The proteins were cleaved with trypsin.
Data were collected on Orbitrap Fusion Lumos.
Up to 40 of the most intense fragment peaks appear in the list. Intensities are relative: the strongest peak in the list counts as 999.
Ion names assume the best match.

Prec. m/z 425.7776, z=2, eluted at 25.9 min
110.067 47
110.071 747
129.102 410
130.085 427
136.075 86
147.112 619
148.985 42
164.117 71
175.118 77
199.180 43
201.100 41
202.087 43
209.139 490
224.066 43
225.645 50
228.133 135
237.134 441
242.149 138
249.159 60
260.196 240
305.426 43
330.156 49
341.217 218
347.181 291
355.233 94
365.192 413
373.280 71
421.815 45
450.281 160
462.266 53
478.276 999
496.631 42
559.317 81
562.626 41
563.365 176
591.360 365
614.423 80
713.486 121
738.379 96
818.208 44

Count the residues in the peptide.
Number of residues: 7.

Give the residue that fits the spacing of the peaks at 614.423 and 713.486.
They sit 99.063 apart, and that matches valine (V) (residue mass 99.068).

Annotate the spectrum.
147.112 is y1 | 260.196 is y2 | 373.280 is y3 | 614.423 is y5 | 713.486 is y6 | 237.134 is b2 | 365.192 is b3 | 478.276 is b4 | 591.360 is b5 | 129.102 is y1-H2O | 130.085 is y1-NH3 | 347.181 is b3-H2O | 209.139 is a2 | 450.281 is a4 | 563.365 is a5 | 228.133 is internal-VQ | 242.149 is internal-QI | 341.217 is internal-VQI | 355.233 is internal-QII | 110.071 is Imm-H

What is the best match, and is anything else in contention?
HVQIIIK, probability 99%

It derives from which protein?
histidine kinase (Fjoh_4479, A5FBD1), residues 423 to 429.

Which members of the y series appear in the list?
y1, y2, y3, y5 and y6.

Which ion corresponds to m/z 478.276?
Assignment for m/z 478.276: b4, i.e. the first 4 residues (HVQI), charge 1+.